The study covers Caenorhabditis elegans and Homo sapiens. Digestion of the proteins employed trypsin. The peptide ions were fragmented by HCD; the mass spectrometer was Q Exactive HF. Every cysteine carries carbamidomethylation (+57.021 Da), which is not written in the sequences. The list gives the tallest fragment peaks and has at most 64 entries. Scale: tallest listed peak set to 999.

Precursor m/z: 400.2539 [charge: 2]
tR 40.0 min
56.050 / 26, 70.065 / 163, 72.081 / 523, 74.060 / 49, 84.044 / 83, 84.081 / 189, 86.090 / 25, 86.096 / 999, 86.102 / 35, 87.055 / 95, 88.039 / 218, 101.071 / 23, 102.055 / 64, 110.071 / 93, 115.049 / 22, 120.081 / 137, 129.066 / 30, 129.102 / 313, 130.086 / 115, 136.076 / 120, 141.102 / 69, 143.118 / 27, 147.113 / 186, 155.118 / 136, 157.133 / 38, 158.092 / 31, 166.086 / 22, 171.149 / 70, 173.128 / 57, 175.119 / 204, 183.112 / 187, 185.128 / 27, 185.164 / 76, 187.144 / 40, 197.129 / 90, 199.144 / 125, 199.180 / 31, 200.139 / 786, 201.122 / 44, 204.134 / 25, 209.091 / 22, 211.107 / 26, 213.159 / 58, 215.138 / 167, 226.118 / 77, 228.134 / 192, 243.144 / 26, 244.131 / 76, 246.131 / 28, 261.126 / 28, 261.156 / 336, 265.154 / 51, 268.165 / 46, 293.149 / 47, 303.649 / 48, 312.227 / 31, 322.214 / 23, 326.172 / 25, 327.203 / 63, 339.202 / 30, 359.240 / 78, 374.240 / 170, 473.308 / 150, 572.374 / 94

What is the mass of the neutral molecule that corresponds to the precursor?
From (m/z − 1.00728) × 2 we get 798.493 Da.

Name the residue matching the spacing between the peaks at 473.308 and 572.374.
The separation is 99.066, consistent with valine (V) at residue mass 99.068.

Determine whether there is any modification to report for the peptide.
None to report.

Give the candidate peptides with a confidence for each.
NLVVINK
Confidence: confident
Lower-ranked matches: none found

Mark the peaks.
immonium V 72.081
immonium K-NH3 84.081
immonium L/I 86.096
a1 87.055
y1-H2O 129.102
y1-NH3 130.086
y1 147.113
internal VV-CO 171.149
internal LV-CO 185.164
internal VV 199.144
a2 200.139
b2-NH3 211.107
internal LV 213.159
b2 228.134
y2-H2O 243.144
y2-NH3 244.131
y2 261.156
internal LVV 312.227
b3 327.203
y3 374.240
y4 473.308
y5 572.374

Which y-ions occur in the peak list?
y1, y2, y3, y4 and y5.

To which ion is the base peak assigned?
The m/z 86.096 peak is immonium L/I, meaning the immonium ion of leucine or isoleucine.

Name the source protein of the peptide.
Pseudouridylate synthase RPUSD4, mitochondrial (RPUSD4, Q96CM3, Homo sapiens), residues 105 to 111 (other genes whose proteins hold it: 1).

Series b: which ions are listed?
b2 and b3.